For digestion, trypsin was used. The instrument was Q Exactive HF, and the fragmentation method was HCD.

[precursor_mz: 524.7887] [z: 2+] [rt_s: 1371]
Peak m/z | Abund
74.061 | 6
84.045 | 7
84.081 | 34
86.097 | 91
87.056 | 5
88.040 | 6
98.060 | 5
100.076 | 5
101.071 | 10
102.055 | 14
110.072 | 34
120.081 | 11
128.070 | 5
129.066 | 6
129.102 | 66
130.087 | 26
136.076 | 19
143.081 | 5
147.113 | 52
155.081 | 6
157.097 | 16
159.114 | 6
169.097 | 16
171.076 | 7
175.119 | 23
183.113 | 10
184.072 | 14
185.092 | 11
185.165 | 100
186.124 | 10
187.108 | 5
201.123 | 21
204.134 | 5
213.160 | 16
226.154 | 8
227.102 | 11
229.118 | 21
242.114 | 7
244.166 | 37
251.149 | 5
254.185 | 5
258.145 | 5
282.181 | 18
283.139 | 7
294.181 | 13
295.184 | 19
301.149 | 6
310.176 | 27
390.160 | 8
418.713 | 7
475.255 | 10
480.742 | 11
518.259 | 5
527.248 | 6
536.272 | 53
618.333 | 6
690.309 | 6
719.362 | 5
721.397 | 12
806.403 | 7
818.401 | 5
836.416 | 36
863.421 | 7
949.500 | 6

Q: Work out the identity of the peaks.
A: 147.113: y1, 310.176: y2, 536.272: y4, 836.416: y7, 418.713: y7++, 949.500: y8, 475.255: y8++, 213.160: b2, 129.102: y1-H2O, 130.087: y1-NH3, 518.259: y4-H2O, 818.401: y7-H2O, 185.165: a2, 186.124: GK internal, 201.123: ID-CO internal, 226.154: KP internal, 227.102: PE internal, 229.118: ID internal, 301.149: DGK internal, 84.045: immonium E-H2O, 84.081: immonium K-NH3, 86.097: immonium L/I, 88.040: immonium D, 102.055: immonium E, 136.076: immonium Y

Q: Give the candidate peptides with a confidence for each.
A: VIDGKPEYK (very high, 99%)

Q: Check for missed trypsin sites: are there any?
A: No missed sites.